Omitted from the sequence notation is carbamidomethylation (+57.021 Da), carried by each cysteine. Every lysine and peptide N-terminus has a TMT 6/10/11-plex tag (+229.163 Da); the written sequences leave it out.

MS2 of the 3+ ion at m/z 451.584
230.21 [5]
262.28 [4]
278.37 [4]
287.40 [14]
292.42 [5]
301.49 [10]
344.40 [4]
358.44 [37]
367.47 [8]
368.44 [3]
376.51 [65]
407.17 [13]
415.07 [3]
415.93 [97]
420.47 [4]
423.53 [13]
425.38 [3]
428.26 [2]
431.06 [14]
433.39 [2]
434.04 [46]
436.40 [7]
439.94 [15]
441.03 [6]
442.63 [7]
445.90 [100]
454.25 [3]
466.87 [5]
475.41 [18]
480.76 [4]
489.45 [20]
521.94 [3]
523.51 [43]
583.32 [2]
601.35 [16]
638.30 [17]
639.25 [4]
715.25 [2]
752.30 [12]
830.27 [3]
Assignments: 376.51 y1 +K, 523.51 y2 +F, 262.28 y2++, 638.30 y3 +D, 752.30 y4 +N, 367.47 b1 +H, 454.25 b2 +S, 601.35 b3 +F, 301.49 b3++, 358.44 b4++ +N, 415.93 b5++ +D, 489.45 b6++ +F, 436.40 b2-H2O, 583.32 b3-H2O, 407.17 b5-H2O++ or b5-NH3++, 445.90 precursor-H2O+++, 639.25 y3 isotope
Candidates, best first:
- HSFNDFK, probability 99%
Modifications: only the fixed ones | Chemical formula: C57[13C]8H95N13[15N]2O16 | Calculated mass: 1351.7290 Da | Intensity explained: 71% | Cleavages seen: 6 of 6 | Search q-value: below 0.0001 | Source protein: Adenylate cyclase type 2 (Adcy2, Q80TL1) | Residues: 989-995 | Organism: Mus musculus | Residues whose order the peaks leave open: none

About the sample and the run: The sample derives from Mus musculus. The protease used was trypsin. Fragment ions were generated by CID. Fragment tolerance: 0.5 m/z.